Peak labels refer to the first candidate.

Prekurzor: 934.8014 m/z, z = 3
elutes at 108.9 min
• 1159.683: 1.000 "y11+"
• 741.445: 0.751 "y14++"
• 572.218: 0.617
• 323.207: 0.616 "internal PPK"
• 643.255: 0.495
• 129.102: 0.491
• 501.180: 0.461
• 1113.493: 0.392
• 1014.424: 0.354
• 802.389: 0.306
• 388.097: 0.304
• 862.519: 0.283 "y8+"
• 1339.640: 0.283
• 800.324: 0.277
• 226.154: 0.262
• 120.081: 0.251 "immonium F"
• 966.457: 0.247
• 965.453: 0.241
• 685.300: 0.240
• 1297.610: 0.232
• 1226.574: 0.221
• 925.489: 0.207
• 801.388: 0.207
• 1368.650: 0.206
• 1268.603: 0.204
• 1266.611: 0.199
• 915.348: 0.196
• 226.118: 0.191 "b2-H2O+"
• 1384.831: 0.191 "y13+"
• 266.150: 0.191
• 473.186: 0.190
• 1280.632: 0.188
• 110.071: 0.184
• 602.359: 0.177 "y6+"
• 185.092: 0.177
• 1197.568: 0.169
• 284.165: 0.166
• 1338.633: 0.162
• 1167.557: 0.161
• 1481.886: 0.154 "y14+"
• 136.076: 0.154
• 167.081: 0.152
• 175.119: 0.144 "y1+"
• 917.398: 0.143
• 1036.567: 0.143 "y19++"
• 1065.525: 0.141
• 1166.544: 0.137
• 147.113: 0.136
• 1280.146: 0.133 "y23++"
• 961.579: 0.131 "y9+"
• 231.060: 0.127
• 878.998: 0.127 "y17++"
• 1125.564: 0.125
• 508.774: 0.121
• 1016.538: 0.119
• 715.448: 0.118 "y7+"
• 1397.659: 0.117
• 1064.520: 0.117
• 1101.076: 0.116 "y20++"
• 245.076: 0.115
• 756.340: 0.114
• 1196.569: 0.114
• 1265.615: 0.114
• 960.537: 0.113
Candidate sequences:
1. DKDDQEWESTSPPKPTVFISGVIAR, 0.99
Modifications: none; Cleavages seen: 12 of 24; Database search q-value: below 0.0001; Organism: Mus musculus; Order not fixed by the main ion series: D1-K2, D3-Q5, W7-E8, S9-S11, P13-K14, P15-T16, S20-A24

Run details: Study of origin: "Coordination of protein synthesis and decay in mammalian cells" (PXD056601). The analysed material came from Mus musculus. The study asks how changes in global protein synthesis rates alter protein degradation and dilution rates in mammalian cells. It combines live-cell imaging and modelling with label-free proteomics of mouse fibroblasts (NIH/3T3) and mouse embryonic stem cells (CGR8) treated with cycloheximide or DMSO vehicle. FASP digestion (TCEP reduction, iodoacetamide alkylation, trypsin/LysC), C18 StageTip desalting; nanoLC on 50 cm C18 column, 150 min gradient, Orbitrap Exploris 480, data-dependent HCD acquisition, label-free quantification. enzyme=trypsin. Instrument = Orbitrap Exploris 480; fragmentation = HCD.